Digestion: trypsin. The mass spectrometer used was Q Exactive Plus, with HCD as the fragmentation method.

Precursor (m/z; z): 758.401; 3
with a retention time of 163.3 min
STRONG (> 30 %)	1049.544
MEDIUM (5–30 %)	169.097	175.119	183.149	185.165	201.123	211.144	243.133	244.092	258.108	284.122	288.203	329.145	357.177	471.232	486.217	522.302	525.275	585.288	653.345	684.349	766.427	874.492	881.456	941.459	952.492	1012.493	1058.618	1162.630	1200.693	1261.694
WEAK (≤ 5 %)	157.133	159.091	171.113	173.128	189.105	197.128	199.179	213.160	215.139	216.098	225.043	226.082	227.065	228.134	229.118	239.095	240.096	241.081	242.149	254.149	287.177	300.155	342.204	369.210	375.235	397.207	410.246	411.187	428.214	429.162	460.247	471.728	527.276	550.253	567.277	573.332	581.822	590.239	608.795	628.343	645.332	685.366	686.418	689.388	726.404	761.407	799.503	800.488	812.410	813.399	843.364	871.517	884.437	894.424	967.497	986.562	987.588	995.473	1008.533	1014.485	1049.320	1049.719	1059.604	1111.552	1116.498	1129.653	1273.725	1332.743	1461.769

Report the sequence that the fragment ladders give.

The precursor's neutral mass is 2272.181 Da, given m/z 758.401 and charge 3+.

The y ladder begins at 19.018 (water plus a proton) and is read from the C-terminus:
y1 175.119: +156.101 = R
y2 288.203: +113.084 = L/I
y3 375.235: +87.032 = S
y4 522.302: +147.067 = F
y5 653.345: +131.043 = M
y6 766.427: +113.082 = L/I
y7 881.456: +115.029 = D
y8 952.492: +71.036 = A
y9 1049.544: +97.052 = P
y10 1162.630: +113.086 = L/I
y11 1261.694: +99.064 = V
y12 1332.743: +71.049 = A
y13 1461.769: +129.026 = E
From the final y ion to the full peptide (MH+): 811.42 = residues not identified by this step

Reading from the N-terminal end, the b series starts at a proton (1.007):
b2 244.092: +243.085 = a gap, perhaps D + Q, or E + N, or G + W
b3 357.177: +113.085 = L/I
b4 486.217: +129.040 = E
b5 585.288: +99.071 = V
b6 684.349: +99.061 = V
b7 812.410: +128.061 = Q
b8 941.459: +129.049 = E
b9 1012.493: +71.034 = A
b10 1111.552: +99.059 = V

What the steps support is {243.085}LEVVQEAVLPADLMFSLR; they leave the rest open. L stands for leucine or isoleucine, which have the same mass.

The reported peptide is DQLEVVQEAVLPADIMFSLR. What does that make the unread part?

- DQ: calculated 243.086, observed 243.085
Its calculated mass is 2272.177 Da, and the precursor gives 2272.181.

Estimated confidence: 99%
Fragment matches: 169.097 -> internal-PA, 171.113 -> internal-AV, 173.128 -> internal-SL-CO, 175.119 -> y(1), 183.149 -> internal-LP-CO, 185.165 -> internal-VL-CO, 201.123 -> internal-SL, 211.144 -> internal-LP, 213.160 -> internal-VL, 215.139 -> internal-LE-CO, 216.098 -> a(2), 226.082 -> b(2)-H2O, 227.065 -> b(2)-NH3, 228.134 -> internal-VQ, 229.118 -> internal-EV, 240.096 -> internal-QE-H2O, 242.149 -> internal-QL, 243.133 -> internal-LE, 244.092 -> b(2), 258.108 -> internal-QE, 284.122 -> internal-PAD, 288.203 -> y(2), 300.155 -> internal-EAV, 329.145 -> internal-QEA, 342.204 -> internal-LEV, 357.177 -> b(3), 375.235 -> y(3), 397.207 -> internal-LPAD, 428.214 -> internal-VQEA, 486.217 -> b(4), 522.302 -> y(4), 525.275 -> y(9)++, 567.277 -> b(5)-H2O, 581.822 -> y(10)++, 585.288 -> b(5), 653.345 -> y(5), 684.349 -> b(6), 766.427 -> y(6), 812.410 -> b(7), 881.456 -> y(7), 941.459 -> b(8), 952.492 -> y(8), 995.473 -> b(9)-NH3, 1012.493 -> b(9), 1049.544 -> y(9), 1111.552 -> b(10), 1162.630 -> y(10), 1261.694 -> y(11), 1332.743 -> y(12), 1461.769 -> y(13)